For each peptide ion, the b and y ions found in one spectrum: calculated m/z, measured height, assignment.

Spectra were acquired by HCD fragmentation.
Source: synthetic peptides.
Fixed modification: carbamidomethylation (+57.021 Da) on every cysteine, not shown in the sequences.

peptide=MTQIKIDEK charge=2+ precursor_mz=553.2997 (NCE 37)
147.113, 595 (y1)
233.095, 297 (b2)
276.155, 999 (y2)
316.684, 14 (y5²⁺)
358.212, 39 (b6²⁺)
361.154, 529 (b3)
373.226, 18 (y6²⁺)
391.182, 583 (y3)
437.256, 46 (y7²⁺)
474.238, 150 (b4)
487.779, 266 (y8²⁺)
504.266, 700 (y4)
602.333, 22 (b5)
632.361, 825 (y5)
715.417, 83 (b6)
745.445, 678 (y6)
830.444, 182 (b7)
873.504, 203 (y7)
959.487, 15 (b8)
974.552, 263 (y8)

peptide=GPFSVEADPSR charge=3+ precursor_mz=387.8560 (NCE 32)
155.081, 722 (b2)
175.119, 847 (y1)
337.659, 87 (y6²⁺)
359.204, 288 (y3)
387.193, 999 (y7²⁺)
430.709, 323 (y8²⁺)
504.243, 200 (y9²⁺)
545.268, 58 (y5)
674.310, 764 (y6)
773.379, 291 (y7)
860.411, 409 (y8)

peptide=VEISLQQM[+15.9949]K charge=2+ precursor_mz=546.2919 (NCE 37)
147.113, 404 (y1)
229.118, 999 (b2)
294.148, 138 (y2)
342.202, 51 (b3)
422.207, 125 (y3)
550.265, 142 (y4)
663.349, 140 (y5)
750.381, 328 (y6)
863.466, 176 (y7)
992.508, 47 (y8)

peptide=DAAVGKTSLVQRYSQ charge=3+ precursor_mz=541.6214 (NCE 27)
147.076, 200 (y1)
187.071, 576 (b2)
234.108, 72 (y2)
258.108, 484 (b3)
341.169, 31 (y5²⁺)
357.177, 96 (b4)
390.704, 71 (y6²⁺)
397.172, 23 (y3)
414.198, 11 (b5)
422.232, 13 (b9²⁺)
447.246, 5 (y7²⁺)
471.766, 4 (b10²⁺)
541.285, 118 (y9²⁺)
542.293, 85 (b6)
553.273, 114 (y4)
605.333, 50 (y10²⁺)
613.846, 48 (b12²⁺)
633.844, 780 (y11²⁺)
643.341, 13 (b7)
681.331, 567 (y5)
683.378, 722 (y12²⁺)
695.378, 46 (b13²⁺)
718.896, 999 (y13²⁺)
730.373, 105 (b8)
738.894, 66 (b14²⁺)
780.400, 222 (y6)
843.457, 131 (b9)
893.484, 34 (y7)
942.525, 12 (b10)
980.516, 60 (y8)
1081.564, 87 (y9)
1266.680, 4 (y11)

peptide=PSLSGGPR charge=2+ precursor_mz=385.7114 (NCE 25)
175.119, 41 (y1)
185.092, 354 (b2)
293.669, 11 (y6²⁺)
298.176, 58 (b3)
329.193, 36 (y3)
385.208, 187 (b4)
386.215, 677 (y4)
473.247, 632 (y5)
586.331, 664 (y6)
673.363, 999 (y7)

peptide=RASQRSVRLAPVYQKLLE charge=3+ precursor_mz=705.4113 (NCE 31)
148.060, 685 (y1)
261.145, 447 (y2)
300.172, 88 (b5²⁺)
343.688, 64 (b6²⁺)
374.229, 98 (y3)
471.273, 95 (b8²⁺)
502.324, 240 (y4)
563.334, 120 (b10²⁺)
630.382, 80 (y5)
661.394, 314 (b12²⁺)
742.926, 503 (b13²⁺)
785.438, 135 (b7)
793.445, 102 (y6)
806.955, 999 (b14²⁺)
871.003, 993 (b15²⁺)
927.545, 289 (b16²⁺)

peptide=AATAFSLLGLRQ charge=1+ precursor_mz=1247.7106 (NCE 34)
143.081, 31 (b2)
147.076, 89 (y1)
244.129, 275 (b3)
303.178, 193 (y2)
315.166, 320 (b4)
416.262, 87 (y3)
462.235, 297 (b5)
473.283, 326 (y4)
549.267, 513 (b6)
586.367, 226 (y5)
662.351, 310 (b7)
699.451, 229 (y6)
775.435, 173 (b8)
786.483, 152 (y7)
832.456, 184 (b9)
933.552, 78 (y8)
945.540, 95 (b10)
1004.589, 142 (y9)
1101.641, 999 (b11)
1105.636, 47 (y10)

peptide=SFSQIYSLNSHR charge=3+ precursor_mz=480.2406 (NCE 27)
175.119, 93 (y1)
200.109, 14 (y3²⁺)
235.108, 441 (b2)
257.130, 30 (y4²⁺)
312.178, 56 (y2)
313.672, 43 (y5²⁺)
322.140, 42 (b3)
357.188, 106 (y6²⁺)
399.210, 145 (y3)
438.720, 271 (y7²⁺)
450.198, 36 (b4)
495.262, 355 (y8²⁺)
513.253, 402 (y4)
559.291, 84 (y9²⁺)
563.282, 43 (b5)
602.807, 999 (y10²⁺)
626.337, 201 (y5)
676.341, 50 (y11²⁺)
713.369, 570 (y6)
726.346, 10 (b6)
813.378, 9 (b7)
876.432, 663 (y7)
926.462, 3 (b8)
989.516, 310 (y8)

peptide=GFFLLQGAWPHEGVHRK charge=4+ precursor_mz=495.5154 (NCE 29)
147.113, 155 (y1)
205.097, 210 (b2)
320.510, 65 (y8³⁺)
352.166, 245 (b3)
431.736, 159 (y7²⁺)
465.250, 116 (b4)
467.909, 99 (y12³⁺)
480.262, 637 (y8²⁺)
505.604, 153 (y13³⁺)
573.302, 269 (y9²⁺)
592.322, 84 (y15³⁺)
596.363, 70 (y5)
637.331, 999 (y11²⁺)
692.346, 121 (b12²⁺)
701.360, 465 (y12²⁺)
725.405, 61 (y6)
757.902, 376 (y13²⁺)
959.517, 62 (y8)

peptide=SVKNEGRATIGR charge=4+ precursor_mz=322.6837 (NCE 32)
175.119, 326 (y1)
187.108, 84 (b2)
232.140, 959 (y2)
345.224, 205 (y3)
365.720, 501 (y7²⁺)
386.209, 70 (b7²⁺)
421.728, 54 (b8²⁺)
430.241, 270 (y8²⁺)
446.272, 114 (y4)
487.262, 999 (y9²⁺)
517.309, 225 (y5)
551.310, 304 (y10²⁺)
842.448, 37 (b8)

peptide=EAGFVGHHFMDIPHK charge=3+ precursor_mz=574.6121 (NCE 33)
147.113, 541 (y1)
191.116, 39 (y3²⁺)
201.087, 207 (b2)
258.108, 109 (b3)
284.172, 361 (y2)
381.224, 999 (y3)
494.309, 403 (y4)
512.755, 385 (y8²⁺)
581.285, 246 (y9²⁺)
609.336, 175 (y5)
609.795, 736 (y10²⁺)
659.330, 718 (y11²⁺)
732.864, 100 (y12²⁺)
740.376, 209 (y6)
761.375, 646 (y13²⁺)
796.893, 120 (y14²⁺)
887.444, 284 (y7)
1024.503, 246 (y8)

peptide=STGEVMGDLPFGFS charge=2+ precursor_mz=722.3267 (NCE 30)
106.050, 59 (y1)
189.087, 142 (b2)
246.108, 32 (b3)
253.118, 320 (y2)
310.140, 76 (y3)
375.151, 276 (b4)
457.208, 79 (y4)
474.219, 236 (b5)
554.261, 999 (y5)
605.260, 131 (b6)
667.345, 217 (y6)
777.308, 181 (b8)
890.392, 417 (b9)
970.434, 74 (y9)
987.445, 76 (b10)
1134.514, 98 (b11)
1191.535, 208 (b12)

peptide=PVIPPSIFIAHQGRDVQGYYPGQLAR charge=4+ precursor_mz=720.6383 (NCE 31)
175.119, 40 (y1)
197.128, 571 (b2)
246.156, 6 (y2)
310.213, 141 (b3)
321.190, 67 (y6²⁺)
402.722, 11 (y7²⁺)
407.265, 9 (b4)
544.320, 19 (y5)
615.643, 12 (y16³⁺)
639.322, 17 (y17³⁺)
641.373, 132 (y6)
704.434, 11 (b7)
790.402, 38 (y14²⁺)
804.436, 34 (y7)
825.096, 138 (y22³⁺)
854.432, 39 (y15²⁺)
857.447, 999 (y23³⁺)
895.142, 39 (y24³⁺)
922.961, 64 (y16²⁺)
958.480, 80 (y17²⁺)
967.500, 23 (y8)
1015.022, 39 (y18²⁺)
1024.521, 34 (y9)
1088.556, 56 (y19²⁺)
1188.614, 28 (y21²⁺)
1237.140, 86 (y22²⁺)
1285.667, 13 (y23²⁺)